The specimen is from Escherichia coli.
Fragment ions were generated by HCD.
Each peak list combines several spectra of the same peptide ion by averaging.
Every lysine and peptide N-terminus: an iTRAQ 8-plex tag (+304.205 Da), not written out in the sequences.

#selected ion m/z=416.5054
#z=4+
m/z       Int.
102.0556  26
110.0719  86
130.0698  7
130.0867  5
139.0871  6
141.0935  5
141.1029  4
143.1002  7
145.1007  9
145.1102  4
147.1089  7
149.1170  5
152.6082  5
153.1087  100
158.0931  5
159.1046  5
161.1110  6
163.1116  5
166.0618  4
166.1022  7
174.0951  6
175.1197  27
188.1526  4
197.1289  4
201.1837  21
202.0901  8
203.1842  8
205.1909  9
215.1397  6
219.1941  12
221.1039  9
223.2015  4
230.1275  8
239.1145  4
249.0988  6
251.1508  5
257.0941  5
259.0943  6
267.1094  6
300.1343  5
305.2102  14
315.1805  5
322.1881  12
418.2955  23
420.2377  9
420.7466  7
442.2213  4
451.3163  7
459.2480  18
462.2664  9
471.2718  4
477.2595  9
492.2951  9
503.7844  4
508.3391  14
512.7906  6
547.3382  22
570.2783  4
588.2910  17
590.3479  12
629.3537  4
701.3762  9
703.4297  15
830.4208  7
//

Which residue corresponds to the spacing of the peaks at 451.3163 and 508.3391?
The match is glycine (G): gap 57.0228, residue mass 57.0215.

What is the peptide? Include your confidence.
N(+0.98)GIIHTTIGK, high

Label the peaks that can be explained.
* 451.3163 = y1 +K
* 508.3391 = y2 +G
* 420.2377 = b1 +N(+0.98)
* 477.2595 = b2 +G
* 590.3479 = b3 +I
* 703.4297 = b4 +I
* 420.7466 = b5(2+) +H
* 471.2718 = b6(2+) +T
* 459.2480 = b2-H2O
* 462.2664 = b6-H2O(2+)
* 512.7906 = b7-H2O(2+)
* 110.0719 = immonium H
* 305.2102 = intact tag

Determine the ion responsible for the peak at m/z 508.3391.
m/z 508.3391 represents y2, namely the last 2 residues (GK), charge 1+.

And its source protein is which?
Large ribosomal subunit protein uL1 (rplA, P0A7L0), residues 168 to 177.

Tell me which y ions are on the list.
y1 and y2.

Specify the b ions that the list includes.
b1, b2, b3, b4, b5 and b6.